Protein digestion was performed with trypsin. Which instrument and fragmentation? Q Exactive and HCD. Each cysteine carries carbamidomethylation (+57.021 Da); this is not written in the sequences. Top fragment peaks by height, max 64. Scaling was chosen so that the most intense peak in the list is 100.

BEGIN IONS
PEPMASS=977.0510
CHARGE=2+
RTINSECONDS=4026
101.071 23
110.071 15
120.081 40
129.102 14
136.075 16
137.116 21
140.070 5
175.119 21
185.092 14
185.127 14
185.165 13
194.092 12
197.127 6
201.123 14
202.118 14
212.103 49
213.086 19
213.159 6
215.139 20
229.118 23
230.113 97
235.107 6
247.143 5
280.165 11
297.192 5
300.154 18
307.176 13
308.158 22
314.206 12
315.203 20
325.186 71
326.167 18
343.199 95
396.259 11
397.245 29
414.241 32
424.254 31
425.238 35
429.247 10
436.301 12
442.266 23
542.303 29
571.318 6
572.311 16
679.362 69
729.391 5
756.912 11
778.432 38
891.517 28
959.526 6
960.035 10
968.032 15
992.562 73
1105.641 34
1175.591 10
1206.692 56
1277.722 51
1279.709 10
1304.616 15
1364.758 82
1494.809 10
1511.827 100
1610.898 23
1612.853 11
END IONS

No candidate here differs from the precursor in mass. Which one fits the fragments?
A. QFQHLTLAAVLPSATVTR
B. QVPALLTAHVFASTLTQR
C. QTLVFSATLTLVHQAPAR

Option C. The b and y ion matches total 1 for A, 2 for B and 16 for C.

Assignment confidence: confident, 99%
Ions assigned:
a1	101.071
Imm-H	110.071
Imm-F	120.081
y1	175.119
LV-CO internal	185.165
TL-H2O internal	197.127
a2	202.118
b2-H2O	212.103
b2-NH3	213.086
LV internal	213.159
TL internal	215.139
b2	230.113
FS internal	235.107
VF internal	247.143
TLV internal	314.206
a3	315.203
b3-H2O	325.186
b3-NH3	326.167
b3	343.199
y4	414.241
b4-H2O	424.254
b4-NH3	425.238
b4	442.266
y5	542.303
b5-H2O	571.318
b5-NH3	572.311
y6	679.362
b7-H2O	729.391
y7	778.432
y8	891.517
precursor-H2O++	968.032
y9	992.562
y10	1105.641
y11	1206.692
y12	1277.722
y13	1364.758
y14-NH3	1494.809
y14	1511.827
b15	1610.898